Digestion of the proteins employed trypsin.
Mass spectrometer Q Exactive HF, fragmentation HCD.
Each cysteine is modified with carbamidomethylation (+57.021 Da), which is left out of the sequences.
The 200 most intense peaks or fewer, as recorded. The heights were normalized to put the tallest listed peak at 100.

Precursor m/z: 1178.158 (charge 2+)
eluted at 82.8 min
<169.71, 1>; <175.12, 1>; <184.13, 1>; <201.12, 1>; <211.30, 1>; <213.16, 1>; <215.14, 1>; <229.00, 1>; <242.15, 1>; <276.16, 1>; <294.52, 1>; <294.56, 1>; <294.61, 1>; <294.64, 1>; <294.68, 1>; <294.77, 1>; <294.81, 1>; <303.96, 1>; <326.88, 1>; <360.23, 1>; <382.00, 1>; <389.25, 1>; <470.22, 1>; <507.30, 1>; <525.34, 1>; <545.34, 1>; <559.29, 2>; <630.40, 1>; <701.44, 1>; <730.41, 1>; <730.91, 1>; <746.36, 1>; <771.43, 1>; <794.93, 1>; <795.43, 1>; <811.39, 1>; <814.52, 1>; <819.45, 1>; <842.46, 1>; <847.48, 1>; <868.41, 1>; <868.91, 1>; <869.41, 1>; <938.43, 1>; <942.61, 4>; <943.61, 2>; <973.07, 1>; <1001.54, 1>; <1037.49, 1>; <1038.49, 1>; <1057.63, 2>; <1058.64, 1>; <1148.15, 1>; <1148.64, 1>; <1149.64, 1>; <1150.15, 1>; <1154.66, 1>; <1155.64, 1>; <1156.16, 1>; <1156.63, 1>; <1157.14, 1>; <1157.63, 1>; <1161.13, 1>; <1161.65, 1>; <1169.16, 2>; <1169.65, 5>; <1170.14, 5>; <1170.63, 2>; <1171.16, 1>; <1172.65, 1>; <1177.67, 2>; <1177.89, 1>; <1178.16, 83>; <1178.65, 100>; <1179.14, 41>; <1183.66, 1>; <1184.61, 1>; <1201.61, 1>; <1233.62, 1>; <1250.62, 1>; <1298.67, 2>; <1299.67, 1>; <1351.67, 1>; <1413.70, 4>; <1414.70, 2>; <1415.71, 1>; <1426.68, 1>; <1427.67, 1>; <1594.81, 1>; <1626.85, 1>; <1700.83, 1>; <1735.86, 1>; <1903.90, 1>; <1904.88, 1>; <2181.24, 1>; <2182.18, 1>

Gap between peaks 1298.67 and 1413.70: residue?
The residue matching the gap of 115.03 is aspartate (D), residue mass 115.03.

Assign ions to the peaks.
175.12 -> y1, 215.14 -> int IT, 242.15 -> b3, 276.16 -> y2, 389.25 -> y3, 525.34 -> b6, 630.40 -> y5, 701.44 -> y6, 730.41 -> y12++, 730.91 -> y12++ M+1, 794.93 -> y13++, 795.43 -> y13++ M+1, 814.52 -> y7, 942.61 -> y8, 943.61 -> y8 M+1, 1057.63 -> y9, 1058.64 -> y9 M+1, 1154.66 -> y10-H2O, 1155.64 -> y10-NH3, 1169.16 -> precursor-H2O++, 1169.65 -> precursor-NH3++, 1172.65 -> y10, 1178.16 -> precursor++, 1183.66 -> b11, 1298.67 -> b12, 1299.67 -> b12 M+1, 1413.70 -> b13, 1414.70 -> b13 M+1, 1415.71 -> b13 M+2, 1700.83 -> y14-NH3

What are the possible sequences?
#1 AGLLGLLEEMRDDKLAQLITR - 99%

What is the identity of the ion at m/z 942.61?
m/z 942.61 corresponds to y8, i.e. the last 8 residues (KLAQLITR), charge 1+.